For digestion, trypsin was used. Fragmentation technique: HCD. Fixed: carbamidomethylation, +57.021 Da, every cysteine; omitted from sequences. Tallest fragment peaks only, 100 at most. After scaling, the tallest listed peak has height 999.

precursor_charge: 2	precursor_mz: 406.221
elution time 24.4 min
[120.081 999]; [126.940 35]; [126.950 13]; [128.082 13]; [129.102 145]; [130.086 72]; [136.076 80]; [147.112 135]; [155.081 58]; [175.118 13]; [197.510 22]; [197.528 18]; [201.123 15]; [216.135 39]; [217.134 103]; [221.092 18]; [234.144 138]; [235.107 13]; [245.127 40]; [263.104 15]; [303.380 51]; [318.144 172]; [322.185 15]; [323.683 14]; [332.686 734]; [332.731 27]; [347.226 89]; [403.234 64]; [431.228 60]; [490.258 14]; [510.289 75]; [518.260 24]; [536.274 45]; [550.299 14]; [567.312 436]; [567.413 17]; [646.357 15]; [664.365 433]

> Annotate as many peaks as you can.
120.081 F immonium, 332.686 y6++, 567.312 y5, 664.365 y6, 318.144 int. PGY, 129.102 y1-H2O, 234.144 y2, 147.112 y1, 217.134 a2, 347.226 y3, 136.076 Y immonium, 510.289 y4, 130.086 y1-NH3, 431.228 int. PGYL, 155.081 int. PG, 245.127 b2, 216.135 y2-H2O, 518.260 int. PGYLS, 221.092 int. GY, 646.357 y6-H2O, 201.123 int. LS, 323.683 y6-H2O++

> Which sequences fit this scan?
1. FPGYLSK, very high

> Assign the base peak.
mz=120.081; ion=F immonium; description=the immonium ion of phenylalanine

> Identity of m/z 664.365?
m/z 664.365 is identified as y6, representing the last 6 residues (PGYLSK), charge 1+.

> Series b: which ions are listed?
b2.